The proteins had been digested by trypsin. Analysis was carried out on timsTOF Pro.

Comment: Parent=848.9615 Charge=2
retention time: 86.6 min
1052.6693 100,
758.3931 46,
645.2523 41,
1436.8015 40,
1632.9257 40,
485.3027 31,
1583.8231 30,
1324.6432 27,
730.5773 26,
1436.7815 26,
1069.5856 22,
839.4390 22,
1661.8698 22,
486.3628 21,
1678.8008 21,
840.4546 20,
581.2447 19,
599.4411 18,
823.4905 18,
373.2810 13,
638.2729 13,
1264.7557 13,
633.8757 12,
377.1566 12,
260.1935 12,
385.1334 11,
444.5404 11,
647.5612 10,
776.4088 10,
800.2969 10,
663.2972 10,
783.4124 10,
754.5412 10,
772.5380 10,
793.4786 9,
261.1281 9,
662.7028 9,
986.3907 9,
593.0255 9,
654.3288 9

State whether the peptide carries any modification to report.
Yes, modified as follows: oxidation on M2.

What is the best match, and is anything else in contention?
IM[Oxidation]DGPDPENIILILK
ID confidence: 0.99
Not ruled out: none close

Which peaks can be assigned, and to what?
y9 at 1052.6693, b6 at 645.2523, y13 at 1436.8015, y14 at 1583.8231, b12 at 1324.6432, y4 at 486.3628, precursor-NH3^2+ at 840.4546, y5 at 599.4411, y3 at 373.2810, y11 at 1264.7557, y2 at 260.1935, int(DGPD) at 385.1334, y14-H2O^2+ at 783.4124, b2 at 261.1281